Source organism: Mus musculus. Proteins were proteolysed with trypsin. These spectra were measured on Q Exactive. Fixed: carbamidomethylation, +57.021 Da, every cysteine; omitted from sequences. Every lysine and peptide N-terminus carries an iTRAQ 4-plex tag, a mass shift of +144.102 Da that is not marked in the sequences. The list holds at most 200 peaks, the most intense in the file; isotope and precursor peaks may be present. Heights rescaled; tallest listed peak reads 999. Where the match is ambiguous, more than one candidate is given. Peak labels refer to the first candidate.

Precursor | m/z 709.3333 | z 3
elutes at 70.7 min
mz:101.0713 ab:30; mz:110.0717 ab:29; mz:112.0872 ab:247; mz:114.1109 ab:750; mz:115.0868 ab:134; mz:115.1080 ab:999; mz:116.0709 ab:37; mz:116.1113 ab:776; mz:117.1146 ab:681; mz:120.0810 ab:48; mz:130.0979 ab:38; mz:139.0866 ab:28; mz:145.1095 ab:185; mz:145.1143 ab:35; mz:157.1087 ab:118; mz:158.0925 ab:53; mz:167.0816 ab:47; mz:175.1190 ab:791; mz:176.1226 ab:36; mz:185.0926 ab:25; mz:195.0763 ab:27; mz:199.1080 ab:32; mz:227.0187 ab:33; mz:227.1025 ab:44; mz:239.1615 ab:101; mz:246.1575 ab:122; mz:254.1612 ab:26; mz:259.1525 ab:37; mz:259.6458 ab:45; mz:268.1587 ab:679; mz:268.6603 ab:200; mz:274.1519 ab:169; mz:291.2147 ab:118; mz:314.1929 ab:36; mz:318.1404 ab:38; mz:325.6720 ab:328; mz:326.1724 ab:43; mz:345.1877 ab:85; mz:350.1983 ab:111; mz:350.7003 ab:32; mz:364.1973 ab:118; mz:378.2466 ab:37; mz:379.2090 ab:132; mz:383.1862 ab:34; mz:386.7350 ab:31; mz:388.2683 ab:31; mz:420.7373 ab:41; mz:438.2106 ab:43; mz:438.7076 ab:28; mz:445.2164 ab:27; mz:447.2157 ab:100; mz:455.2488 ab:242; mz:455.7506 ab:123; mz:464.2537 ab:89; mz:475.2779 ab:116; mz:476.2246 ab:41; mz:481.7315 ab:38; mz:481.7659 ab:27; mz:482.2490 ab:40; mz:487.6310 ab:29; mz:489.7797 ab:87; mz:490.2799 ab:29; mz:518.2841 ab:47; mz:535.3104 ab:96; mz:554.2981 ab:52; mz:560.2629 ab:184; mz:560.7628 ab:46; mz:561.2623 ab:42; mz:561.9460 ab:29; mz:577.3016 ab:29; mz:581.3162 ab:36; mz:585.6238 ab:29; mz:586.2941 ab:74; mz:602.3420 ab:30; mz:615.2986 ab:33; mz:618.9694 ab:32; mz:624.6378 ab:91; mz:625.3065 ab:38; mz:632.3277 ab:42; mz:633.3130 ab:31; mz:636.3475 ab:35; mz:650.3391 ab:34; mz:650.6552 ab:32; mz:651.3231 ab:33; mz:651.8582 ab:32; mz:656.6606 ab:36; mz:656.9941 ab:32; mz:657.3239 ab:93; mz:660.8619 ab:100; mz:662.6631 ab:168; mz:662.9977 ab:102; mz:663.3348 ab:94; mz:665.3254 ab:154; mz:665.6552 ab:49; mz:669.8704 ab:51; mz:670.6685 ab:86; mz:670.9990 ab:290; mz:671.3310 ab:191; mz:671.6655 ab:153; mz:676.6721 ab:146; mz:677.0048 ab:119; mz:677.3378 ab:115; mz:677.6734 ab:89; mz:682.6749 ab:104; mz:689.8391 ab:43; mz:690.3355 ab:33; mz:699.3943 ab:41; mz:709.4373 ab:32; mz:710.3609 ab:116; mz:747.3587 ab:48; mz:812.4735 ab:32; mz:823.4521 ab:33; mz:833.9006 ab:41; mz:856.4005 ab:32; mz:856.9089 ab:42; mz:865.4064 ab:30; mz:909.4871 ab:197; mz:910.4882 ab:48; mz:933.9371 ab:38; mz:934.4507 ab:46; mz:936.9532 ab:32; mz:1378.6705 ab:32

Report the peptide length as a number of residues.
Residue count: 16.

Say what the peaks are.
115.1080 [tag reporter]; 175.1190 [y1]; 116.1113 [tag reporter]; 114.1109 [tag reporter]; 117.1146 [tag reporter]; 268.1587 [y4++]; 325.6720 [y5++]; 112.0872 [R-NH3 immonium]; 455.2488 [b7-H3PO4++]; 268.6603 [y4++ isotope]; 909.4871 [b7-H3PO4]; 145.1095 [intact tag]; 560.2629 [y9++]; 274.1519 [b1]; 676.6721 [precursor-H3PO4+++]; 455.7506 [b7-H3PO4++ isotope]; 246.1575 [a1]; 677.0048 [precursor-H3PO4+++ isotope]; 157.1087 [y1-H2O]; 364.1973 [b5++]; 677.3378 [precursor-H3PO4+++ 2nd isotope]; 447.2157 [y7++]; 535.3104 [y4]; 677.6734 [precursor-H3PO4+++ 3rd isotope]; 345.1877 [b2]; 158.0925 [y1-NH3]; 747.3587 [y6-H2O]; 120.0810 [F immonium]; 910.4882 [b7-H3PO4 isotope]; 518.2841 [y4-NH3]; 560.7628 [y9++ isotope]; 259.6458 [y4-NH3++]; 227.1025 [internal PE]; 326.1724 [y5++ isotope]; 689.8391 [b11-H3PO4++]; 438.2106 [y7-H2O++]; 561.2623 [y9++ 2nd isotope]; 632.3277 [y5-H2O]; 420.7373 [b6++]; 476.2246 [internal DGFR]; 314.1929 [y2-NH3]; 176.1226 [y1 isotope]; 581.3162 [b4-NH3]; 383.1862 [y6++]; 650.3391 [y5]; 690.3355 [b11-H3PO4++ isotope]; 199.1080 [internal PE-CO]; 1378.6705 [b11-H3PO4]; 633.3130 [y5-NH3]; 101.0713 [Q immonium]; 254.1612 [internal PR]

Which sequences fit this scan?
  EAPRELS[Phospho]PEQDDGFRR - 0.99

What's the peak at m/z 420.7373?
Ion b6++ is the peak at m/z 420.7373: the first 6 residues (EAPREL), charge 2+.